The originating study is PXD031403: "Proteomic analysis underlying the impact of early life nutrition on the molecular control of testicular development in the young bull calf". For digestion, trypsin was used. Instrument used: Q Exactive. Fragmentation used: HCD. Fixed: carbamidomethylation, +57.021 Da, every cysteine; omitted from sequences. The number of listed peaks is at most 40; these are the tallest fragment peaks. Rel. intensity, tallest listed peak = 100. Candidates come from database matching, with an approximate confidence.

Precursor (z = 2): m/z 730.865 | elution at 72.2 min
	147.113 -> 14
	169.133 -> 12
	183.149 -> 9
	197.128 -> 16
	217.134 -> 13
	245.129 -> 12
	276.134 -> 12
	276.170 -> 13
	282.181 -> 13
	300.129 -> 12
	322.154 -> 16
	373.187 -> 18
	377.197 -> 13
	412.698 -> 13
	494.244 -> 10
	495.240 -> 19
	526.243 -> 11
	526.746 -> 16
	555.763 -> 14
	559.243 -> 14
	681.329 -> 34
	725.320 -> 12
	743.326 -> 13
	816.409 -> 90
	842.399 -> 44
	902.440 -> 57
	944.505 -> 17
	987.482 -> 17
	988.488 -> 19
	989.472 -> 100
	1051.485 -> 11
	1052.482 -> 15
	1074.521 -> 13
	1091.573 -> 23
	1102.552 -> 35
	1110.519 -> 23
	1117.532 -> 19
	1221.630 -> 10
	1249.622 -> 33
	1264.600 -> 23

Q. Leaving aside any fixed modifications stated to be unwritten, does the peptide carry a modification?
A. No, none.

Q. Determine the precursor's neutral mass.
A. It comes to 1459.715 Da, via (m/z − 1.00728) × 2.

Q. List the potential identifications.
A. VPFQSPLEADMAR
ID confidence: 99%
Alternative assignments: none in contention

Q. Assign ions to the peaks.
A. 377.197: y3; 902.440: y8; 989.472: y9; 495.240: y9++; 1117.532: y10; 1264.600: y11; 681.329: y12++; 197.128: b2; 169.133: a2; 373.187: internal PFQ

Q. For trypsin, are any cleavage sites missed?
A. Zero missed sites.

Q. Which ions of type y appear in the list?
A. y3, y8, y9, y10, y11 and y12.

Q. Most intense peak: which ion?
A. Identity of m/z 989.472: y9 - the last 9 residues (SPLEADMAR), charge 1+.